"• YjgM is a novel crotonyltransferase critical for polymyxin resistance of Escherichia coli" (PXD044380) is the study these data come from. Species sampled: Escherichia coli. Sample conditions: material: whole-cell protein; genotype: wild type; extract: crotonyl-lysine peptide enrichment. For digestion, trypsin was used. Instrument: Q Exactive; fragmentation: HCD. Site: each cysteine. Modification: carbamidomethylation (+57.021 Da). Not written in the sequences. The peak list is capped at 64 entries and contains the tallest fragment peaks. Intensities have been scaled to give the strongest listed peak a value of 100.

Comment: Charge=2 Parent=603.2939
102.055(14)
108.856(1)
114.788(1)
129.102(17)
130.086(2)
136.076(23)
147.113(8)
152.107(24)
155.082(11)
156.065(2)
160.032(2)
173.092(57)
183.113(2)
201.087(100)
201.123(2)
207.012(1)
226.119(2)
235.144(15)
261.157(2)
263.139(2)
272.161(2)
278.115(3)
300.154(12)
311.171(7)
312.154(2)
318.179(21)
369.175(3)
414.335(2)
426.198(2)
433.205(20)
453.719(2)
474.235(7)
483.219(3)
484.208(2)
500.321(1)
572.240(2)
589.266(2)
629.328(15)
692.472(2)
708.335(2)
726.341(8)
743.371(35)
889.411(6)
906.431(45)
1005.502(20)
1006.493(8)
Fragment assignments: 147.113 -> y1+; 261.157 -> y2+; 318.179 -> y3+; 433.205 -> y4+; 629.328 -> y5+; 743.371 -> y6+; 906.431 -> y7+; 453.719 -> y7++; 1005.502 -> y8+; 201.087 -> b2+; 300.154 -> b3+; 129.102 -> y1-H2O+; 130.086 -> y1-NH3+; 726.341 -> y6-NH3+; 889.411 -> y7-NH3+; 173.092 -> a2+; 272.161 -> a3+; 235.144 -> internal VY-CO; 263.139 -> internal VY; 278.115 -> internal YN; 311.171 -> internal NK(cr); 312.154 -> internal K(cr)D; 369.175 -> internal K(cr)DG; 426.198 -> internal NK(cr)D; 474.235 -> internal YNK(cr); 483.219 -> internal NK(cr)DG; 589.266 -> internal YNK(cr)D; 102.055 -> immonium E; 136.076 -> immonium Y
Possible peptides:
1. AEVYNK(cr)DGNK - highly likely, 90%
Modified residues: crotonylation on K6; Chemical formula: C52H80N14O19; Mass error: +0.7 ppm; Matched intensity: 87%; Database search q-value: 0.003; Order not fixed by the main ion series: A1-E2